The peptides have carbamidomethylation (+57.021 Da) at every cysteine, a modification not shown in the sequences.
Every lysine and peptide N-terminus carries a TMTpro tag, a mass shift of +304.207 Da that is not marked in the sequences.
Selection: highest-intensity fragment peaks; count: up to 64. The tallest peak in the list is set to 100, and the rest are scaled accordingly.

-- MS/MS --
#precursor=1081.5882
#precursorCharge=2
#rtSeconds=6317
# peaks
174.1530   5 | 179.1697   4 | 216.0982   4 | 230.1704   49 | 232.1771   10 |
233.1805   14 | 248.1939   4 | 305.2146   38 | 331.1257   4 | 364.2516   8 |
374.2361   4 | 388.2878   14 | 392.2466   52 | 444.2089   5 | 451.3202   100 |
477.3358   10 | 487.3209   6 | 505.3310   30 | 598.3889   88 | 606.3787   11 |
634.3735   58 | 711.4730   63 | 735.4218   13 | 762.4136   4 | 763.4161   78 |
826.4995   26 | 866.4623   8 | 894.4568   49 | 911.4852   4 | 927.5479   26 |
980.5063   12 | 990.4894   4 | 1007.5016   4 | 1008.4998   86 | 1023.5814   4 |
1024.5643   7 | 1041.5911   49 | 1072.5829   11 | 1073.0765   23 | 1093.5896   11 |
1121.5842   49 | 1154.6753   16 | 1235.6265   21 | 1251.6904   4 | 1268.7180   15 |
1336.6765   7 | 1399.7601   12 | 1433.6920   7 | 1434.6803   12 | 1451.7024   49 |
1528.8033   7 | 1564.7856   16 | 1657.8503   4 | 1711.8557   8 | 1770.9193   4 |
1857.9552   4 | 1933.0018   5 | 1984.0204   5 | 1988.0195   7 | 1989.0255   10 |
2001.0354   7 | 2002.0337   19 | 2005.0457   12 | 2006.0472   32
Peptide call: SLEEMNINTDIFK
Reliability: 0.99
Modifications: only the fixed ones; Chemical formula: C83[13C]14H158N18[15N]4O30S; Calculated monoisotopic mass: 2161.1586 Da; Mass error: +1.5 ppm; Matched intensity: 84%; Bonds covered: 12 of 12; From protein: Isoform 4 of Inhibitor of nuclear factor kappa-B kinase-interacting protein (IKBIP, Q70UQ0-4); Precursor neutral mass: 2161.162 Da; Order taken from the database: none
What each peak is: 451.3202 -> y1; 598.3889 -> y2; 1008.4998 -> b6; 763.4161 -> b4; 711.4730 -> y3; 634.3735 -> b3; 392.2466 -> b1; 1041.5911 -> y6; 1121.5842 -> b7; 894.4568 -> b5; 1451.7024 -> b10; 305.2146 -> whole tag; 505.3310 -> b2; 826.4995 -> y4; 927.5479 -> y5; 1073.0765 -> p-NH3^2; 1235.6265 -> b8; 1154.6753 -> y7; 1564.7856 -> b11; 1268.7180 -> y8; 735.4218 -> a4; 980.5063 -> a6; 1434.6803 -> b10-NH3; 1399.7601 -> y9; 1093.5896 -> a7; 606.3787 -> a3; 1072.5829 -> p-H2O^2; 477.3358 -> a2; 1711.8557 -> b12; 866.4623 -> a5; 364.2516 -> a1; 1433.6920 -> b10-H2O; 1528.8033 -> y10; 1336.6765 -> b9; 1024.5643 -> y6-NH3; 487.3209 -> b2-H2O; 444.2089 -> internal-INTD; 1251.6904 -> y8-NH3; 216.0982 -> internal-NT; 990.4894 -> b6-H2O; 1023.5814 -> y6-H2O; 331.1257 -> internal-NTD; 1657.8503 -> y11; 1770.9193 -> y12

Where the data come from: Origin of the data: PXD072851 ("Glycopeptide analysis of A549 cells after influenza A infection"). Experimental condition: organism: Homo sapiens; influenza A virus; strain: A549; material: cells; fraction: F13. The digest was prepared with trypsin. Dissociation method: HCD.